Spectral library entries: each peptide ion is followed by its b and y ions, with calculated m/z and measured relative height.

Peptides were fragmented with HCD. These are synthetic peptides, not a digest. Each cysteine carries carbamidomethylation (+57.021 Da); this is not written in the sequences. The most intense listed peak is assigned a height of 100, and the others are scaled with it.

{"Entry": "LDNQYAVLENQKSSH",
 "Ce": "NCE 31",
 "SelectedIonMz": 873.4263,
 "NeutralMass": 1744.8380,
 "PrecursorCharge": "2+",
 "mass": [156.0768, 229.1183, 243.1088, 330.1408, 343.1612, 458.2358, 471.2198, 471.7356, 521.2698, 586.2944, 634.2831, 638.3200, 700.3373, 702.3493, 705.3203, 759.3708, 804.3887, 816.8843, 829.3799, 917.4727, 942.4639, 1041.5323, 1112.5695, 1275.6328, 1403.6914],
 "intensity": [49, 20, 68, 28, 26, 35, 43, 3, 2, 12, 22, 9, 42, 6, 15, 19, 12, 5, 53, 3, 100, 62, 78, 42, 2],
 "ion": ["y1", "b2", "y2", "y3", "b3", "y4", "b4", "y8++", "y9++", "y5", "b5", "y11++", "y6", "y12++", "b6", "y13++", "b7", "y14++", "y7", "b8", "y8", "y9", "y10", "y11", "y12"]}

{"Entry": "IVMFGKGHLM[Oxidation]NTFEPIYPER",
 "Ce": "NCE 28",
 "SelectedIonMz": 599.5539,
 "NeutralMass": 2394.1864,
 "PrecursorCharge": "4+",
 "mass": [175.1190, 201.1108, 213.1598, 282.6425, 304.1616, 344.2002, 387.7109, 401.2143, 449.2300, 452.2322, 491.2686, 492.2784, 498.2528, 541.2670, 564.2776, 565.7961, 573.6179, 573.9435, 622.8176, 673.3414, 677.3617, 728.3519, 746.8756, 761.3748, 774.4145, 811.3969, 859.9233, 860.4116, 870.4655, 903.4570, 916.4653, 983.5495, 1345.6755],
 "intensity": [10, 9, 26, 13, 3, 8, 54, 69, 6, 1, 2, 1, 1, 3, 100, 1, 2, 3, 4, 24, 17, 1, 16, 2, 46, 68, 8, 8, 1, 4, 9, 2, 1],
 "ion": ["y1", "y3++", "b2", "y4++", "y2", "b3", "y6++", "y3", "b12+++", "y7++", "b4", "b9++", "b13+++", "b14+++", "y4", "b10++", "b15+++", "y14+++", "b11++", "b12++", "y5", "y18+++", "b13++", "y19+++", "y6", "b14++", "b15++", "y14++", "b8", "y7", "b16++", "b9", "b12"]}

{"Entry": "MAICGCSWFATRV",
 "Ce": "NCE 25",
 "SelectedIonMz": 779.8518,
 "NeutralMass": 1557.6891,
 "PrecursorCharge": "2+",
 "mass": [203.0849, 274.1874, 316.1689, 375.2350, 446.2722, 476.1996, 533.2211, 593.3406, 622.2710, 678.8130, 693.2517, 779.4199, 866.4519, 966.3630, 1026.4825, 1083.5040, 1243.5347, 1356.6188],
 "intensity": [22, 5, 12, 9, 14, 7, 1, 12, 15, 25, 2, 100, 11, 2, 10, 30, 32, 2],
 "ion": ["b2", "y2", "b3", "y3", "y4", "b4", "b5", "y5", "y10++", "y11++", "b6", "y6", "y7", "b8", "y8", "y9", "y10", "y11"]}

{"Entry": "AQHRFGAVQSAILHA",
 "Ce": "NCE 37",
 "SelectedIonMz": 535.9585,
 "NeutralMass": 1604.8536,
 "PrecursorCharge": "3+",
 "mass": [200.1030, 227.1139, 337.1619, 340.1979, 349.1801, 384.6986, 434.2328, 453.2820, 493.2630, 498.2621, 541.7781, 577.2967, 611.3511, 635.3568, 697.3528, 703.8862, 739.4097, 768.3900, 867.4584],
 "intensity": [19, 100, 3, 26, 20, 34, 13, 11, 6, 19, 14, 10, 21, 6, 17, 13, 6, 39, 21],
 "ion": ["b2", "y2", "b3", "y3", "b6++", "b7++", "b8++", "y4", "b4", "b9++", "b10++", "b11++", "y6", "y12++", "b6", "y13++", "y7", "b7", "b8"]}

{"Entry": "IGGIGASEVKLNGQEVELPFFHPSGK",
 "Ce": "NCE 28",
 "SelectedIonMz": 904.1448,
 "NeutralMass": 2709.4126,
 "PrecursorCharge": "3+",
 "mass": [147.1128, 171.1128, 228.1343, 291.1663, 341.2183, 388.2191, 398.2398, 458.7374, 469.2769, 513.3031, 515.2795, 525.2780, 556.3090, 629.3350, 662.8646, 672.3464, 727.3859, 776.9201, 784.4199, 819.4148, 841.4414, 897.9835, 912.5149, 916.4676, 964.0073, 1013.5414, 1025.5990, 1029.5516, 1078.0627, 1121.5787, 1139.6418, 1157.0973, 1158.5942, 1162.1077, 1185.6080, 1257.6626, 1270.6608, 1299.1715, 1386.7052, 1681.8755],
 "intensity": [4, 8, 33, 2, 8, 37, 2, 21, 6, 2, 6, 9, 2, 3, 4, 8, 17, 11, 10, 8, 23, 5, 3, 100, 6, 7, 3, 19, 8, 17, 5, 11, 27, 6, 53, 10, 5, 9, 5, 2],
 "ion": ["y1", "b2", "b3", "y3", "b4", "y4", "b5", "y8++", "b6", "b11++", "y9++", "y5", "b7", "y11++", "b14++", "y6", "b15++", "b16++", "b9", "y7", "b17++", "b18++", "b10", "y8", "y17++", "y18++", "b11", "y9", "y19++", "y20++", "b12", "y21++", "y10", "b22++", "y22++", "y11", "y24++", "y25++", "y12", "b17"]}

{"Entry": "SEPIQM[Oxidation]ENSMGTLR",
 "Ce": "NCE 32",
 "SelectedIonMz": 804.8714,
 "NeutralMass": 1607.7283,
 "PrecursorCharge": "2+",
 "mass": [175.1190, 217.0819, 288.2030, 314.1347, 389.2507, 446.2722, 577.3126, 591.7657, 664.3447, 696.8341, 778.3876, 907.4302, 1054.4656, 1182.5242, 1295.6083, 1392.6610],
 "intensity": [8, 16, 7, 11, 9, 21, 11, 16, 14, 100, 17, 30, 32, 34, 13, 11],
 "ion": ["y1", "b2", "y2", "b3", "y3", "y4", "y5", "y10++", "y6", "y12++", "y7", "y8", "y9", "y10", "y11", "y12"]}

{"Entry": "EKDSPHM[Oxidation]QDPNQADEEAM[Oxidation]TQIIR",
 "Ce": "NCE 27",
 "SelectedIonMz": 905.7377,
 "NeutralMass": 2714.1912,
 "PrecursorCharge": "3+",
 "mass": [175.1190, 288.2030, 401.2871, 630.3933, 694.3155, 710.8405, 712.2990, 747.8175, 777.4287, 805.3310, 816.3883, 848.4658, 869.8523, 873.9018, 934.3736, 977.5084, 1084.4364, 1106.5510, 1128.5046, 1221.5780, 1292.6151],
 "intensity": [19, 15, 20, 23, 21, 14, 39, 64, 15, 47, 100, 35, 18, 20, 13, 27, 54, 22, 17, 52, 28],
 "ion": ["y1", "y2", "y3", "y5", "b6", "y12++", "b12++", "b13++", "y6", "b14++", "y14++", "y7", "b15++", "y15++", "b16++", "y8", "b9", "y9", "y19++", "y10", "y11"]}

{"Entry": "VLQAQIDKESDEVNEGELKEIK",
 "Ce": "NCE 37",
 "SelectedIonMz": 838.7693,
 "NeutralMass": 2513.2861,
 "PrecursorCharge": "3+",
 "mass": [147.1128, 213.1598, 260.1969, 341.2183, 389.2395, 412.2554, 517.3344, 530.2877, 540.3140, 614.3144, 630.4185, 653.3981, 816.4825, 931.4549, 945.5251, 1059.5681, 1158.6365, 1356.6642, 1402.7061, 1489.7380, 1618.7806],
 "intensity": [83, 81, 72, 86, 46, 33, 69, 15, 15, 20, 48, 19, 98, 20, 37, 100, 26, 17, 19, 26, 21],
 "ion": ["y1", "b2", "y2", "b3", "y3", "b4", "y4", "y9++", "b5", "b11++", "y5", "b6", "y7", "y16++", "y8", "y9", "y10", "b12", "y12", "y13", "y14"]}

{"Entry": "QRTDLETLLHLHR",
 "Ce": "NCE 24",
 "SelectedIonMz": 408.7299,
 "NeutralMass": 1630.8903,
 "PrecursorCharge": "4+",
 "mass": [175.1190, 251.1244, 281.6641, 297.1837, 307.6665, 312.1779, 338.2061, 372.1878, 394.7481, 403.2192, 425.2619, 445.2720, 501.2416, 501.9512, 509.7932, 562.3209, 566.3353, 614.3256, 675.4049, 743.3682, 788.4890],
 "intensity": [26, 20, 34, 2, 4, 20, 38, 6, 29, 3, 41, 100, 76, 4, 49, 47, 13, 40, 29, 5, 4],
 "ion": ["y1", "b4++", "y4++", "y7+++", "b5++", "y2", "y5++", "b6++", "y6++", "b10+++", "y3", "y7++", "b4", "y12+++", "y8++", "y4", "y9++", "b5", "y5", "b6", "y6"]}

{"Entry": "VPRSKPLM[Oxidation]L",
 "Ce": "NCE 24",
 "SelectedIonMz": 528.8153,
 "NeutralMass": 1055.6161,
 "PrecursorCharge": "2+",
 "mass": [132.1019, 279.1373, 333.2083, 353.2296, 389.7503, 440.2616, 463.2680, 479.2811, 489.2741, 568.3566, 778.4934, 925.5288],
 "intensity": [6, 14, 3, 3, 5, 5, 100, 11, 15, 25, 21, 8],
 "ion": ["y1", "y2", "b6++", "b3", "b7++", "b4", "b8++", "y8++", "y4", "b5", "b7", "b8"]}